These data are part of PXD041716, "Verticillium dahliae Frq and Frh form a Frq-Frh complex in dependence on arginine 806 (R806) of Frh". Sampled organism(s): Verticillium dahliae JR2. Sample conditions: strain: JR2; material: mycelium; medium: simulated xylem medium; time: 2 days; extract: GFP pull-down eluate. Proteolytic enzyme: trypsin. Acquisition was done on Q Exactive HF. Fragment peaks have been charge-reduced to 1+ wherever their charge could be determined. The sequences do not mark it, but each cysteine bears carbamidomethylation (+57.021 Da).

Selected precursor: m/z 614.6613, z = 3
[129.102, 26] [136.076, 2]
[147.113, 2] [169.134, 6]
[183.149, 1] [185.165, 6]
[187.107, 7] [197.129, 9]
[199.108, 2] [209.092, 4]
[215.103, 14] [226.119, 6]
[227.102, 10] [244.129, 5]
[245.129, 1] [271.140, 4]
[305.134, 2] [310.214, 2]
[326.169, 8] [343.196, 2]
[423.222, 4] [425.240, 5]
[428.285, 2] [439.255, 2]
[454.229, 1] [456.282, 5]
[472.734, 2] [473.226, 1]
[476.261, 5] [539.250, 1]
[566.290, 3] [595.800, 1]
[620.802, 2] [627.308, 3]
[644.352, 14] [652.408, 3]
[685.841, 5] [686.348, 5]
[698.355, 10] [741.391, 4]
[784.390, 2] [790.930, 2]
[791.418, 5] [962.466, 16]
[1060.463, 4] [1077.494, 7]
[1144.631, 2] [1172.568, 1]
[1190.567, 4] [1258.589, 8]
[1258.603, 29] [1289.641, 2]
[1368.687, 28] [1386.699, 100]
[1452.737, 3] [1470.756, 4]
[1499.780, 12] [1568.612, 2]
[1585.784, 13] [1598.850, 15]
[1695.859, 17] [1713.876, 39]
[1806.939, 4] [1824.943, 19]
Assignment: KDVIPVIDLLPFGYSK with a calcium ion in place of two protons (+37.947 Da) (unlocalised)
Chance of being right: 90%
Organism: Verticillium dahliae
Measured neutral mass: 1840.962 Da
Explained peaks: y1 at 147.113, y3^2 at 199.108, y4 at 454.229, y6 at 698.355, y9 at 1077.494, y9^2 at 539.250, y10 at 1190.567, y11 at 1289.641, y12 at 1386.699, y13 at 1499.780, y14 at 1598.850, y15 at 1713.876, b2 at 244.129, b3 at 343.196, b4 at 456.282, b6 at 652.408, b10 at 1144.631, b15 at 1695.859, y1-18 at 129.102, y9-17 at 1060.463, y10-18 at 1172.568, y12-18 at 1368.687, y13-18^2 at 741.391, y14-18^2 at 790.930, y14-17^2 at 791.418, b2-18 at 226.119, b2-17 at 227.102, b3-17 at 326.169, b4-17 at 439.255, a4 at 428.285, int(PV-28) at 169.134, int(DV-28) at 187.107, int(PV) at 197.129, int(DV) at 215.103, int(PF) at 245.129, int(VIP) at 310.214, int(DVIP) at 425.240, imm(Y) at 136.076